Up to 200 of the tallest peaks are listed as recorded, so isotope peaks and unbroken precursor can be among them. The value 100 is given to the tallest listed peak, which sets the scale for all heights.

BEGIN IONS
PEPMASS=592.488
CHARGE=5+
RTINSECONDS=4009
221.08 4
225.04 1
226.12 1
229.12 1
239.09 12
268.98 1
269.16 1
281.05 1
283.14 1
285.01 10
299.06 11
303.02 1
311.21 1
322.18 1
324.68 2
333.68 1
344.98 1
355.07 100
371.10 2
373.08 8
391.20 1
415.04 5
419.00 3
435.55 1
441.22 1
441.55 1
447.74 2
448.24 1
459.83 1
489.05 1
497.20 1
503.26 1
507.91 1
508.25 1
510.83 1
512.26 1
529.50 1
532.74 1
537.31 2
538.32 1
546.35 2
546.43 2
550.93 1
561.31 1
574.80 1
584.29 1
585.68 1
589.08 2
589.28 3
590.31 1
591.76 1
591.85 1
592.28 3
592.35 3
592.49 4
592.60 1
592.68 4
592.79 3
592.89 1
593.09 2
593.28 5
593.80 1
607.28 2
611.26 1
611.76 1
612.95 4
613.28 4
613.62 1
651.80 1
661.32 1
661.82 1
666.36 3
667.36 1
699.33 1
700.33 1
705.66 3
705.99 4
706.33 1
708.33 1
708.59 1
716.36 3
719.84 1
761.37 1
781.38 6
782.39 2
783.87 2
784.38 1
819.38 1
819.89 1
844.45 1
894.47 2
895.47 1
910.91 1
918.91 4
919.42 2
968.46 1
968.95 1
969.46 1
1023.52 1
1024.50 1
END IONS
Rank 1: KGGLSTGDKPGGEHAEEEGVEIDESKFR
Confidence: fairly high, 90%
Modified residues: none; Calculated mass: 2957.4003 Da; Bond coverage: 14 of 27; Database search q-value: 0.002; Stretches of unproven order: K1-D8, P10-H14, S25-K26, F27-R28
Explained peaks:
mz,ion
781.38,y(6)
612.95,b(19)^3
613.28,b(19)^3 iso1
705.99,y(19)^3 iso1
592.49,precursor^5
592.68,precursor^5 iso1
918.91,b(19)^2
666.36,y(5)
589.28,precursor-17^5 iso1
705.66,y(19)^3
716.36,b(8)
894.47,y(7)
782.39,y(6) iso1
324.68,y(5)-18^2
919.42,b(19)^2 iso1
537.31,y(4)
783.87,y(13)^2
589.08,precursor-17^5
447.74,y(7)^2
593.09,precursor^5 iso3
592.89,precursor^5 iso2
322.18,y(2)
1023.52,y(8)
441.22,b(14)^3
269.16,y(4)^2
503.26,y(8)-18^2
391.20,y(6)^2
844.45,b(9)
508.25,b(16)^3 iso1
512.26,y(8)^2
550.93,b(17)^3
448.24,y(7)^2 iso1
761.37,b(16)^2
968.46,b(20)^2
590.31,y(10)^2
706.33,y(19)^3 iso2
226.12,b(3)-17
441.55,b(14)^3 iso1
819.89,y(14)^2 iso1
613.62,b(19)^3 iso2
661.82,b(14)^2 iso1
661.32,b(14)^2
819.38,y(14)^2
507.91,b(16)^3
895.47,y(7) iso1
538.32,y(4) iso1
699.33,b(8)-17
333.68,y(5)^2
667.36,y(5) iso1
700.33,b(8)-17 iso1
584.29,b(13)-17^2

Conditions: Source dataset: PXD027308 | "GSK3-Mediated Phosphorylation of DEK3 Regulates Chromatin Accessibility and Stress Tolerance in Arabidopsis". The sample is from Arabidopsis thaliana. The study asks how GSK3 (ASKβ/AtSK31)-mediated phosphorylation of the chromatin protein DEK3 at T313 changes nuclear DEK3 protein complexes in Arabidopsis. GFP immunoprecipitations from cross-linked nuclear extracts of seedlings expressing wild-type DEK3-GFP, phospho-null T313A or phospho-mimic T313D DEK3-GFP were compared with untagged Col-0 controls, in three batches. Sample conditions: material: seedling nuclei; time: 10 days old; genotype: DEK3 T313D-GFP (phospho-mimic); treatment: GFP immunoprecipitation; extract: anti-GFP pull-down of cross-linked nuclear extract. Protease for the digest: trypsin. MS instrument: Q Exactive | fragmentation: HCD.